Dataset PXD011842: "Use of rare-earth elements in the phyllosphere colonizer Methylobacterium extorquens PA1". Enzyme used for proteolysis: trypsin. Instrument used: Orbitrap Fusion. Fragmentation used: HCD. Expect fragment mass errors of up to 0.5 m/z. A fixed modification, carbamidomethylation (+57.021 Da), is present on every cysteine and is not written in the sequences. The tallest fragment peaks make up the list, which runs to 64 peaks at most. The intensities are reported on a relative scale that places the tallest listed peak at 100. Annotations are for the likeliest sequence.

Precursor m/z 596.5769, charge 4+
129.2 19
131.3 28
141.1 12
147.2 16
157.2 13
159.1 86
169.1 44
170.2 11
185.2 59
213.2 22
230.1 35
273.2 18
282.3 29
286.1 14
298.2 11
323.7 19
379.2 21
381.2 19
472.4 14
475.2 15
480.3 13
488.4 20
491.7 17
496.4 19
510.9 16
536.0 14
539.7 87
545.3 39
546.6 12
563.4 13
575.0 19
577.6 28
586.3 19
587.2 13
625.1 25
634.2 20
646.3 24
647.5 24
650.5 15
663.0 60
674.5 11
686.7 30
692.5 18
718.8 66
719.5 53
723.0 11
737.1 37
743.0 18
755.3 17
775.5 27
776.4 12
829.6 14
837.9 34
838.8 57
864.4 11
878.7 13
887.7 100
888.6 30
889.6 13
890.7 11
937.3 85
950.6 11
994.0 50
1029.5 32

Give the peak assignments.
887.7 -> y17++; 159.1 -> b2; 937.3 -> y18++; 718.8 -> y21+++; 663.0 -> y19+++; 994.0 -> y19++; 545.3 -> y6; 737.1 -> y14++; 230.1 -> b3; 837.9 -> y16++; 1029.5 -> y20++; 686.7 -> y20+++; 775.5 -> y8; 646.3 -> y7; 488.4 -> y5; 323.7 -> y7++; 273.2 -> y6++; 147.2 -> y1; 776.4 -> y8 13C; 141.1 -> b2-H2O

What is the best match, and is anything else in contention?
{"TGAPAIVVSDERDALLETGGGVKK": "almost certain"}

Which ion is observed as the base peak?
The peak at m/z 887.7 is the ion y17++, which here means the last 17 residues (VSDERDALLETGGGVKK), charge 2+.

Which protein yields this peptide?
Putative Nucleotidyl transferase (TK0001_0900, A0A2N9AJU3), residues 78 to 101 (shared; other genes: 2).

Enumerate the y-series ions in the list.
y1, y5, y6, y7, y8, y14, y16, y17, y18, y19, y20 and y21.